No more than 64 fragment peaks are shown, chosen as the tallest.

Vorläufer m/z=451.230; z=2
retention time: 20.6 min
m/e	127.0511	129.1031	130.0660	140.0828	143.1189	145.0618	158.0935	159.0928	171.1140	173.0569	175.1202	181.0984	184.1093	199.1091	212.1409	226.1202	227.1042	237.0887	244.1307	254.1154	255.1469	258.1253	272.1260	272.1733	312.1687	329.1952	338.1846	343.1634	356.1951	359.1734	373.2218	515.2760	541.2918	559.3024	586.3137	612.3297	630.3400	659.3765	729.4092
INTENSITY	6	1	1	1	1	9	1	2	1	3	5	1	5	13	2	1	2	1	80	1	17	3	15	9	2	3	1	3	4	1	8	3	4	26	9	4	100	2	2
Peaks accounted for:
  630.34 y5
  244.13 a2
  559.30 y4
  255.15 y2-NH3
  272.13 b2
  199.11 internal-TP
  145.06 a1
  272.17 y2
  373.22 y3
  175.12 y1
  541.29 y4-H2O
  356.20 y3-NH3
  612.33 y5-H2O
  258.13 internal-AW
  343.16 b3
  173.06 b1
  729.41 y6
  159.09 immonium W
  181.10 internal-TP-H2O
  171.11 internal-VA
  359.17 internal-AWT
  158.09 y1-NH3
  143.12 internal-VA-CO
  254.12 b2-H2O
Ranked matches:
1. [Carbamidomethyl]-DVAWTPR: 85%
Elemental formula: C40H60N12O12; Calculated monoisotopic mass: 900.4454 Da; Intensity explained: 88%; Cleavages seen: 6 of 6; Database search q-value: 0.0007; Measured neutral mass: 900.445 Da; Residues whose order the peaks leave open: none

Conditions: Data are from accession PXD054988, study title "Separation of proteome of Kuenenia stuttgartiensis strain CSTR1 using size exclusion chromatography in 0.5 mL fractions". The sample originates from Candidatus Kuenenia stuttgartensis. Cell extract of the anammox bacterium Kuenenia stuttgartiensis strain CSTR1 was separated by size exclusion chromatography into 0.5 mL fractions. Each fraction and the crude extract were analysed by shotgun proteomics to map protein elution profiles. Sample details: run type: fraction series; strain: CSTR1; material: cell extract; extract: size exclusion fraction F3 (0.5 mL); fraction: F3. Proteolytic enzyme: trypsin. The instrument was Orbitrap Fusion, and the fragmentation method was HCD.